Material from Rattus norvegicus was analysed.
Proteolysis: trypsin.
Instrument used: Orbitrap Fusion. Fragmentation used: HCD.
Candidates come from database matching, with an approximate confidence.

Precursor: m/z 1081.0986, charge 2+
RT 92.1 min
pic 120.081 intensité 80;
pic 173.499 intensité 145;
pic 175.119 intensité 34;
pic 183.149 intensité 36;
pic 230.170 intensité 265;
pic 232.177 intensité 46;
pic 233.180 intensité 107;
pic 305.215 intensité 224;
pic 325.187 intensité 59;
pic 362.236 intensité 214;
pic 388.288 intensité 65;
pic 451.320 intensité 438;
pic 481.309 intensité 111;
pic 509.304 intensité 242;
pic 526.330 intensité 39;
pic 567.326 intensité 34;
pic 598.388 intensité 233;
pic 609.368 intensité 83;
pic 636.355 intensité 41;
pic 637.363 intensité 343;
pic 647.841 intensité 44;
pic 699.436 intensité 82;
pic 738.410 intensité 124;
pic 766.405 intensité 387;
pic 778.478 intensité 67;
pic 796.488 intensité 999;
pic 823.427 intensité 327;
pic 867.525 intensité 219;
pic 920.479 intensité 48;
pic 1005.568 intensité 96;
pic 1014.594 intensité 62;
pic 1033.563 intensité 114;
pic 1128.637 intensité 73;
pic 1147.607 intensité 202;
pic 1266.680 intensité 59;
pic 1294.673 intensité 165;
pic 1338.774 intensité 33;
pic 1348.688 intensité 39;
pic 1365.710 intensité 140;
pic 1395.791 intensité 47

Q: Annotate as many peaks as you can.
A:
ion	m/z
y1	451.320
y2	598.388
y3	699.436
y4	796.488
y5	867.525
y6	1014.594
y7	1128.637
y9	1338.774
y10	1395.791
b1	362.236
b2	509.304
b3	637.363
b4	766.405
b5	823.427
b6	920.479
b7	1033.563
b8	1147.607
b9	1294.673
b10	1365.710
y4-H2O	778.478
b10-NH3	1348.688
a2	481.309
a3	609.368
a4	738.410
a7	1005.568
a9	1266.680
int PLN	325.187
Imm-F	120.081
cleaved tag	305.215

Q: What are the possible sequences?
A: (tmtpro)-GFQEGPLNFAPTFK(tmtpro)
Certainty: 0.99

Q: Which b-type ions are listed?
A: b1, b2, b3, b4, b5, b6, b7, b8, b9 and b10.

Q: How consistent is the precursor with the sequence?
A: Compared with the calculated m/z (1081.1005), the error amounts to -1.8 ppm.

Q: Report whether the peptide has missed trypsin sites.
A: Count: 0.

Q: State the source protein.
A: Phosphatidylinositol 4,5-bisphosphate 5-phosphatase A (Inpp5j, Q9JMC1), residues 641 to 654.